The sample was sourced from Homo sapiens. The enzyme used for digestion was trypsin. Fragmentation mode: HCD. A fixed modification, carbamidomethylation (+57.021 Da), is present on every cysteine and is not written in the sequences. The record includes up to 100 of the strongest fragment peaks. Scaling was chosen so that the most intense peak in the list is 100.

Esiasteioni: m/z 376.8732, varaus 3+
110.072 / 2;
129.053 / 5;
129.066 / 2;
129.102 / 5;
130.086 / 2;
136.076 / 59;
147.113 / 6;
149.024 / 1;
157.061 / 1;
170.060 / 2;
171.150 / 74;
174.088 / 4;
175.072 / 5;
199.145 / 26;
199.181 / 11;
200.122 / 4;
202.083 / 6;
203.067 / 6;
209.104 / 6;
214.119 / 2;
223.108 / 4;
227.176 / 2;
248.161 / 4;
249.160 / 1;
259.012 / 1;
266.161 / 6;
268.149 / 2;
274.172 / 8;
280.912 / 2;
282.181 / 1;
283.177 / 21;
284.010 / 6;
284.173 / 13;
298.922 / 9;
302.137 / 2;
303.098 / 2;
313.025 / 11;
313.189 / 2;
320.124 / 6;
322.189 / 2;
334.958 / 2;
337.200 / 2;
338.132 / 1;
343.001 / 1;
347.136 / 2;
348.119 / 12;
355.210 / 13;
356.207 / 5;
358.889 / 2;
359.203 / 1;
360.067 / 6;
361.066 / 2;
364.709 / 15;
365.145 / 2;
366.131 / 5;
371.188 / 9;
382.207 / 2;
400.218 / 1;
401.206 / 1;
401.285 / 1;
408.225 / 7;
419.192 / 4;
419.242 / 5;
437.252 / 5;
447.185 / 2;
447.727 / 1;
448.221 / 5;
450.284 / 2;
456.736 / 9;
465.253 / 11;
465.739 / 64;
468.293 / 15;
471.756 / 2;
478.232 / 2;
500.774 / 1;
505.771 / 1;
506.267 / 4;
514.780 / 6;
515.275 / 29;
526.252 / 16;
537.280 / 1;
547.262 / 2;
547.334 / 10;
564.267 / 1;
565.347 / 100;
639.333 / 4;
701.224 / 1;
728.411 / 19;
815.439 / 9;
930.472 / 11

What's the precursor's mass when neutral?
Neutral mass = 3 × (m/z − 1.00728) = 1127.598 Da.

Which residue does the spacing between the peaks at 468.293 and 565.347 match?
With a residue mass of 97.053, proline (P) matches the gap of 97.054.

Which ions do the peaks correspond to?
147.11,y1
284.17,y2
355.21,y3
468.29,y4
565.35,y5
283.18,y5^2
728.41,y6
364.71,y6^2
815.44,y7
408.23,y7^2
930.47,y8
465.74,y8^2
515.28,y9^2
199.15,b2
401.21,b4
564.27,b5
129.10,y1-18
130.09,y1-17
266.16,y2-18
337.20,y3-18
450.28,y4-18
456.74,y8-18^2
506.27,y9-18^2
171.15,a2
175.07,internal N[+0.9840]S-28
203.07,internal N[+0.9840]S
209.10,internal AH
282.18,internal PLA
302.14,internal VN[+0.9840]S
322.19,internal LAH
348.12,internal N[+0.9840]SY-18
366.13,internal N[+0.9840]SY
419.24,internal PLAH
110.07,immonium H
136.08,immonium Y

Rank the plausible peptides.
VVN[+0.9840]SYPLAHK 0.99

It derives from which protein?
Probable ATP-dependent RNA helicase DDX20 (DDX20, Q9UHI6), residues 282 to 291.

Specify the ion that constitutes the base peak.
That's y5 at m/z 565.347, in other words the last 5 residues (PLAHK), charge 1+.